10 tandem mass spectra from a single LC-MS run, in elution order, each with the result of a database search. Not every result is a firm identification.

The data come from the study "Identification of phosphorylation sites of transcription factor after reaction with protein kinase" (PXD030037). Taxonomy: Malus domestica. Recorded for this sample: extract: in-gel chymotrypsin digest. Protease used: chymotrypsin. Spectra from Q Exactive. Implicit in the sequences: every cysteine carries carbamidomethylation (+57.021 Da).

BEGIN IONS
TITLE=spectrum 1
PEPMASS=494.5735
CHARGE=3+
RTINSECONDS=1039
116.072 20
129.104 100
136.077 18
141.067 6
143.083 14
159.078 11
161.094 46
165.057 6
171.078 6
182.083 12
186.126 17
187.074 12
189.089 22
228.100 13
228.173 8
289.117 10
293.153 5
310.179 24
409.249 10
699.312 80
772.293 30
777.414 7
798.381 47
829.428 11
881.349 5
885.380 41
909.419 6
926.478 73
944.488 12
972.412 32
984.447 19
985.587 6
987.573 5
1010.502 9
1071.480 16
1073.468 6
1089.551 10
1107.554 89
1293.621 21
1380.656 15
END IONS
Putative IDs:
#1 TSGEPSERNDVKY, probability 0.99
Explained intensity: 43%
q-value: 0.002
Peak annotations:
mz,ion
136.077,imm. Y
161.094,a2
171.078,b2-H2O
182.083,y1
189.089,b2
228.100,b3-H2O
293.153,y2-NH3
310.179,y2
409.249,y3
699.312,internal-PSERND
1010.502,y8
1073.468,b10
1089.551,y9-H2O
1107.554,y9
1293.621,y11
1380.656,y12

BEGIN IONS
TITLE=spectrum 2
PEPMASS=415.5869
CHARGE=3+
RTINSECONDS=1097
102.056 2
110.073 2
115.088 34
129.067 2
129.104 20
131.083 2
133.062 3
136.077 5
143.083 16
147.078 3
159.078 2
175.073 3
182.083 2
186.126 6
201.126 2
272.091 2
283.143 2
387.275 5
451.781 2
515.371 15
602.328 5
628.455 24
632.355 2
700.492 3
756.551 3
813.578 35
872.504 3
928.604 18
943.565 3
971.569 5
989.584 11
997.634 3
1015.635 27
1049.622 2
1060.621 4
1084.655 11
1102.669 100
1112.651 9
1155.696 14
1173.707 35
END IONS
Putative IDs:
#1 AASSDGKIKRVL, probability 0.99
Explained intensity: 80%
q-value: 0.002
Peak annotations:
mz,ion
115.088,a2
131.083,internal-AS-CO
143.083,b2
147.078,internal-SS-CO
159.078,internal-AS
175.073,internal-SS
186.126,internal-GK
387.275,y3
515.371,y4
628.455,y5
756.551,y6
813.578,y7
928.604,y8
997.634,y9-H2O
1015.635,y9
1084.655,y10-H2O
1102.669,y10
1155.696,y11-H2O
1173.707,y11

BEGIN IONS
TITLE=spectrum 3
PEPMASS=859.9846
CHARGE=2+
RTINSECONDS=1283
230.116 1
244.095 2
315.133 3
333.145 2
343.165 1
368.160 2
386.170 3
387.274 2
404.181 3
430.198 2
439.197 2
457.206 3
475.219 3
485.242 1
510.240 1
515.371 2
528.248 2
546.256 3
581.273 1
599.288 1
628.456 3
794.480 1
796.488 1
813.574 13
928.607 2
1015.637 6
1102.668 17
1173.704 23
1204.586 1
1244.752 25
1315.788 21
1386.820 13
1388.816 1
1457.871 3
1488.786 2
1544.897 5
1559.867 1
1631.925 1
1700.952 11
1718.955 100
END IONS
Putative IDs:
#1 SSSAAAAASSDGKIKRVL, probability 0.99
Explained intensity: 91%
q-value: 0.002
Peak annotations:
mz,ion
230.116,internal-SAA
244.095,b3-H2O
315.133,b4-H2O
333.145,b4
386.170,b5-H2O
387.274,y3
404.181,b5
457.206,b6-H2O
475.219,b6
515.371,y4
528.248,b7-H2O
546.256,b7
599.288,b8-H2O
628.456,y5
813.574,y7
928.607,y8
1015.637,y9
1102.668,y10
1173.704,y11
1204.586,b14
1244.752,y12
1315.788,y13
1386.820,y14
1457.871,y15
1488.786,b16
1544.897,y16
1631.925,y17
1718.955,precursor

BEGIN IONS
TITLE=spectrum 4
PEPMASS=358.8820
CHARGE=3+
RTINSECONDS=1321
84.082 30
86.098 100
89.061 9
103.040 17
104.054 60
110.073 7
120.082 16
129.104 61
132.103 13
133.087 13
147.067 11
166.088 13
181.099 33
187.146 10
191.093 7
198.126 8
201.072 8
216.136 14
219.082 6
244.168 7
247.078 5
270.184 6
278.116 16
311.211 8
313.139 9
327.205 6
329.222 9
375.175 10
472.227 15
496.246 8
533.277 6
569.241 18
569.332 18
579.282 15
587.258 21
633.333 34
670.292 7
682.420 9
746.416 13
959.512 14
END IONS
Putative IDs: no peptide assigned

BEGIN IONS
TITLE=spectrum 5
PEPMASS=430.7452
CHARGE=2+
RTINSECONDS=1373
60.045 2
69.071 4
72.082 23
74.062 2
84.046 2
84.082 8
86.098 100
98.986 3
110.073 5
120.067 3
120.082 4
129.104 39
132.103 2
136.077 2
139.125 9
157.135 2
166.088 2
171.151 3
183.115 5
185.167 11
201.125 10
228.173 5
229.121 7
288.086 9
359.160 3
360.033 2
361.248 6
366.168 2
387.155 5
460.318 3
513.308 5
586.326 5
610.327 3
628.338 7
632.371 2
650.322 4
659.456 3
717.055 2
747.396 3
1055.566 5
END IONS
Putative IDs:
#1 IDGDVKLT, probability 0.90
Explained intensity: 61%
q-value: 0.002
Peak annotations:
mz,ion
72.082,imm. V
74.062,imm. T
84.082,imm. K-NH3
86.098,imm. L/I
120.067,y1
201.125,a2
228.173,internal-VK
229.121,b2
288.086,internal-DGD
361.248,y3
387.155,internal-DGDV
460.318,y4
610.327,b6-H2O
628.338,b6
632.371,y6
747.396,y7

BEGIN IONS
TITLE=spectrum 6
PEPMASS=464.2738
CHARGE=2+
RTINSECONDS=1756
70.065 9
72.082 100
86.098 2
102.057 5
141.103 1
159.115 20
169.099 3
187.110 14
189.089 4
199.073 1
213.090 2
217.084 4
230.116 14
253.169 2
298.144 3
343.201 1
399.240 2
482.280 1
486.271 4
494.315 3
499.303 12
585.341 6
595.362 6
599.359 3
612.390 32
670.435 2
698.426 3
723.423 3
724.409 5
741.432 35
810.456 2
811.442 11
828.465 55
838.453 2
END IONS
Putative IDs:
#1 VSEIRLPN, probability 0.99
Explained intensity: 97%
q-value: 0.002
Peak annotations:
mz,ion
70.065,imm. P
72.082,imm. V
86.098,imm. L/I
102.057,imm. E
159.115,a2
169.099,b2-H2O
187.110,b2
189.089,internal-SE-CO
199.073,internal-SE-H2O
213.090,y2-NH3
217.084,internal-SE
230.116,y2
298.144,b3-H2O
343.201,y3
399.240,internal-EIR
482.280,y4-NH3
486.271,internal-SEIR
499.303,y4
585.341,b5
595.362,y5-NH3
612.390,y5
670.435,a6
698.426,b6
723.423,y6-H2O
724.409,y6-NH3
741.432,y6
810.456,y7-H2O
811.442,y7-NH3
828.465,y7

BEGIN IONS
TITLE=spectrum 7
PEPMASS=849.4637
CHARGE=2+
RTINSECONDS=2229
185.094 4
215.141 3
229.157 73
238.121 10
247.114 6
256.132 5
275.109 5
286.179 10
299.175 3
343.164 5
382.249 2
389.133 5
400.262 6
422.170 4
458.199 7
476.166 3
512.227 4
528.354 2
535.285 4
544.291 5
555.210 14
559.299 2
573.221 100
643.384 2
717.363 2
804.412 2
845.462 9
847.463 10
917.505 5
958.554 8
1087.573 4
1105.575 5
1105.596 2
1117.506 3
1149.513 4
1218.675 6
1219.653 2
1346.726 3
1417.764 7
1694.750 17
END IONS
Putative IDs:
#1 ITSTKEGSITSIQAVY, probability 0.90
Explained intensity: 11%
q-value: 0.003
Peak annotations:
mz,ion
215.141,b2
544.291,b11-H2O^2+
804.412,b8
917.505,b9
1087.573,b11-H2O
1105.575,b11
1218.675,b12
1346.726,b13
1417.764,b14

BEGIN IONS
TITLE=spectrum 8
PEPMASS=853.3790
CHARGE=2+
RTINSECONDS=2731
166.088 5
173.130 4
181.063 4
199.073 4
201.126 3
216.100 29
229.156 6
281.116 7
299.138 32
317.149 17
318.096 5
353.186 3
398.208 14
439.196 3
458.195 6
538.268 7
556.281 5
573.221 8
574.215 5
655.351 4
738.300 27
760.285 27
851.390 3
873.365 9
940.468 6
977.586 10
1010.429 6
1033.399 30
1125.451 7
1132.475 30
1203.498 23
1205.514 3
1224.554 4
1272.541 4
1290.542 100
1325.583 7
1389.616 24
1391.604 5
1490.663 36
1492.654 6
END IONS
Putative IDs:
#1 SQTVSAVCLPSASDDF plus a sodium ion in place of a proton (+21.982 Da), site not determined, probability 0.90
Peak annotations:
mz,ion
166.088,y1
173.130,internal-TV-CO
199.073,b2-NH3
201.126,internal-TV
216.100,b2
281.116,y2
299.138,b3-H2O
317.149,b3
398.208,b4-H2O
556.281,b6-H2O
655.351,b7-H2O
760.285,y7
873.365,y8
1033.399,y9
1132.475,y10
1203.498,y11
1272.541,y12-H2O
1290.542,y12
1389.616,y13
1490.663,y14

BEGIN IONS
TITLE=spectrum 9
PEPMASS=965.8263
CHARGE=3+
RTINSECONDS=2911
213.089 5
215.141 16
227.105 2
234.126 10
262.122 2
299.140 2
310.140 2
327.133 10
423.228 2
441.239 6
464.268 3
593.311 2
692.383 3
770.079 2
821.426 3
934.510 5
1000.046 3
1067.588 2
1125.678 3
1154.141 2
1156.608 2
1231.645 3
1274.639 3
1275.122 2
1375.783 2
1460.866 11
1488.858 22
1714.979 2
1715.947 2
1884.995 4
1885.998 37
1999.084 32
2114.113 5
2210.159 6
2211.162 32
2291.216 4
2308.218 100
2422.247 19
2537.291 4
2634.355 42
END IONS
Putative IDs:
#1 NFPDNPPDIPGGRSLSPAEIQ[Deamidated]VEAARF, probability 0.99
Explained intensity: 77%
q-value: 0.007
Peak annotations:
mz,ion
213.089,internal-PD
234.126,a2
262.122,b2
327.133,internal-PDN
423.228,internal-PPDI
464.268,y4
593.311,y5
692.383,y6
821.426,y7
934.510,y8
1000.046,y19^2+
1231.645,y11
1885.998,y18
1999.084,y19
2114.113,y20
2211.162,y21
2308.218,y22
2422.247,y23
2537.291,y24
2634.355,y25

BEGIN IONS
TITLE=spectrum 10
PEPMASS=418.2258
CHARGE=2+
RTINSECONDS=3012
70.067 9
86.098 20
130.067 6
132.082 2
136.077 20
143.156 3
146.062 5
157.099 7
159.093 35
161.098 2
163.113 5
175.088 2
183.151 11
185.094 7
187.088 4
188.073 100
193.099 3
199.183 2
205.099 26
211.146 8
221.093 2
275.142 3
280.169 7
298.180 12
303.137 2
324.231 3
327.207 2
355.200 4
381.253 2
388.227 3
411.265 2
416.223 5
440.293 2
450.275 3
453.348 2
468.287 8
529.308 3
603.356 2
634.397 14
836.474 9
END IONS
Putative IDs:
#1 SPILGYW, probability 0.99
Explained intensity: 52%
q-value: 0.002
Peak annotations:
mz,ion
70.067,imm. P
86.098,imm. L/I
136.077,imm. Y
157.099,a2
159.093,imm. W
183.151,internal-PI-CO
185.094,b2
187.088,y1-H2O
193.099,internal-GY-CO
205.099,y1
211.146,internal-PI
221.093,internal-GY
280.169,b3-H2O
298.180,b3
324.231,internal-PIL
381.253,internal-PILG
411.265,b4
440.293,a5
450.275,b5-H2O
468.287,b5